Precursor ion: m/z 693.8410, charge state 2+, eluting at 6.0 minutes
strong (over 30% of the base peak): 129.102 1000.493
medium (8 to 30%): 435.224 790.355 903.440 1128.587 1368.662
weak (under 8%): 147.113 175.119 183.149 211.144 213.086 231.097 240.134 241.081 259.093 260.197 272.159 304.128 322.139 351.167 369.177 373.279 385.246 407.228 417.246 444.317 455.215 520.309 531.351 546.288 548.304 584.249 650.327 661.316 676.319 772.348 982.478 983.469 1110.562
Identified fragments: 175.119 (y1); 183.149 (internal PI-CO); 211.144 (internal PI); 231.097 (a2); 241.081 (b2-H2O); 259.093 (b2); 369.177 (b3-H2O); 417.246 (y3); 455.215 (internal PIED); 546.288 (y4); 661.316 (y5); 772.348 (y6-H2O); 790.355 (y6); 903.440 (y7); 982.478 (y8-H2O); 983.469 (y8-NH3); 1000.493 (y8); 1128.587 (y9)
Match: EEKPIEDEIER (almost certain, 99%)
Modifications: none
Molecular formula: C58H95N15O24
Monoisotopic mass: 1385.6674 Da
Mass error: +0.0 ppm
Share of listed intensity explained: 57%
Cleavages seen: 8 of 10
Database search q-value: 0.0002

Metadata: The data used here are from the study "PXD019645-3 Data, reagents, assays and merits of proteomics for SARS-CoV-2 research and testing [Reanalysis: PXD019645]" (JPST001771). The study provides deep proteomes of cell line models used in SARS-CoV-2 research (Calu-3, Caco-2, ACE2-transfected A549, Vero E6) and follows proteome changes upon SARS-CoV-2 infection of Vero E6 cells. It also builds spectral libraries for DIA and PRM assays of viral proteins. The sample: material: cells. Digestion of the proteins employed trypsin. The mass spectrometer was Orbitrap Fusion Lumos.